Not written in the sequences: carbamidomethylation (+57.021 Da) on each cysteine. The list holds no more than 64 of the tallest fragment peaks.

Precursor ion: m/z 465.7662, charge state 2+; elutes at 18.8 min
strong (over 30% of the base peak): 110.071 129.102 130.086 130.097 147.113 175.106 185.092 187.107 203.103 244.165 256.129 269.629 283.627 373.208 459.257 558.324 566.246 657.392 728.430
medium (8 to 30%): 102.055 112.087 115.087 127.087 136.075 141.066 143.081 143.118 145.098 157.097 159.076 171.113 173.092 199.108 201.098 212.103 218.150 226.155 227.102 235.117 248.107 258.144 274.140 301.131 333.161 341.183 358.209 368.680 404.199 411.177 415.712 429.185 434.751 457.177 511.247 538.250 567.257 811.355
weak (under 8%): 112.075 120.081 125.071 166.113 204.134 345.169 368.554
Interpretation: TTAVVTNPK
Probability correct: 0.99
Mods: none | Formula: C40H71N11O14 | Theoretical neutral mass: 929.5182 Da | Protein: Transthyretin (TTR, P02766) | Protein positions: 138-146 | Protein's organism: Homo sapiens | Termini: one end was not made by the enzyme | Order taken from the database: none
Peak annotations:
129.102,y(1)-H2O
130.086,y(1)-NH3
143.118,internal AV-CO
145.098,internal TA-CO
147.113,y(1)
171.113,internal AV
173.092,internal TA
175.106,a(2)
185.092,b(2)-H2O
203.103,b(2)
212.103,internal NP
226.155,y(2)-H2O
244.165,y(2)
256.129,b(3)-H2O
274.140,b(3)
341.183,y(3)-NH3
358.209,y(3)
373.208,b(4)
459.257,y(4)
558.324,y(5)
657.392,y(6)
728.430,y(7)

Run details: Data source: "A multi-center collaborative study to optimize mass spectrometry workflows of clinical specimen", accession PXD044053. organism=Homo sapiens. Proteins were proteolysed with trypsin. Acquired with HCD fragmentation.